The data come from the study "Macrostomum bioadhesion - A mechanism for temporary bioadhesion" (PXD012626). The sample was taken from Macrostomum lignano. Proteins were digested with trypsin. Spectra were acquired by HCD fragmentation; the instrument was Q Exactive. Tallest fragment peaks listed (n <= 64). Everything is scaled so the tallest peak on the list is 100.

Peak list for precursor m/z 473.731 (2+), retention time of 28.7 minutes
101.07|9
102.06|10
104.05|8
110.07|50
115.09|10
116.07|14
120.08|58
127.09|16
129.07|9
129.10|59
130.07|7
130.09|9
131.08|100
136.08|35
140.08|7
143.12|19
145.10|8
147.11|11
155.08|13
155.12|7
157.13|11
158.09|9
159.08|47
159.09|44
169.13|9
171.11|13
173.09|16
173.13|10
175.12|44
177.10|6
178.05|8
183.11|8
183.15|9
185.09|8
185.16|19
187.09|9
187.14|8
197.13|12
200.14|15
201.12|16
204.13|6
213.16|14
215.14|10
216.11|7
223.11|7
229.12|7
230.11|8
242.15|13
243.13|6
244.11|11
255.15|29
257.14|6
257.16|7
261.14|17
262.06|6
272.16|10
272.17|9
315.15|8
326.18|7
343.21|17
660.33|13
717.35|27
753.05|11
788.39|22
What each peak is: {"175.12": "y1", "272.17": "y2", "343.21": "y3", "660.33": "y5", "717.35": "y6", "788.39": "y7", "159.08": "b2", "230.11": "b3", "158.09": "y1-NH3", "255.15": "y2-NH3", "326.18": "y3-NH3", "229.12": "y4-NH3^2", "131.08": "a2", "315.15": "int AGW", "104.05": "imm M", "159.09": "imm W"}
Sequence: SAAGWMAPR
Estimated confidence: 99%
Modifications: none; Formula: C41H63N13O11S; Monoisotopic mass: 945.4491 Da; Cleavages seen: 6 of 8; Measured neutral mass: 945.447 Da; Residues the ladder does not order: S1-A2, W5-M6